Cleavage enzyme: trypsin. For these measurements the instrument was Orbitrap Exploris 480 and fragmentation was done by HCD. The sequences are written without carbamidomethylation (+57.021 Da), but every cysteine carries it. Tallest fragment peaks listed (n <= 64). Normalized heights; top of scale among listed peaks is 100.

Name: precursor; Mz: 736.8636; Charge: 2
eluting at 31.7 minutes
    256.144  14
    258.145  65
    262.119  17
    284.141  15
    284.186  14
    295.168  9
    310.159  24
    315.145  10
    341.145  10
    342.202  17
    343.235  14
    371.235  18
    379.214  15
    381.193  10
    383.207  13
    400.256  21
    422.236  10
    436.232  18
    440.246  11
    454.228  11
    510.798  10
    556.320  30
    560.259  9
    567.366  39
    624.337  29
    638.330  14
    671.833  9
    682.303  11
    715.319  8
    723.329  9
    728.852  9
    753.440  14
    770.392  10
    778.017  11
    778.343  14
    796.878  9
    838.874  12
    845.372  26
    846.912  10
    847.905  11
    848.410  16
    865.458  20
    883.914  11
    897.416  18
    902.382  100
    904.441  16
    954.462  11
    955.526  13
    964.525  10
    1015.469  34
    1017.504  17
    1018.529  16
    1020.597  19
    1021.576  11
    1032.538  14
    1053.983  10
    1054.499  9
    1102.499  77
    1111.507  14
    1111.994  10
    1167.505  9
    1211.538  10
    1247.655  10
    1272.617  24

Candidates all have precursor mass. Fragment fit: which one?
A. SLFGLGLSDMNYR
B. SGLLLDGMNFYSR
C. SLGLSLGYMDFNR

C, peptide SLGLSLGYMDFNR. Matched b and y ions stand at 1 for A, 3 for B and 9 for C.

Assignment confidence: confident
Fragment annotation: 258.145 = b3, 343.235 = a4, 371.235 = b4, 436.232 = y3, 440.246 = b5-H2O, 682.303 = y5, 845.372 = y6, 902.382 = y7, 1015.469 = y8, 1102.499 = y9, 1272.617 = y11
Probable second peptide in the scan: LLPWVQVSGGVYR (2+, m/z 737.41): 638.330 = y6, 865.458 = y8, 964.525 = y9, 1247.655 = y11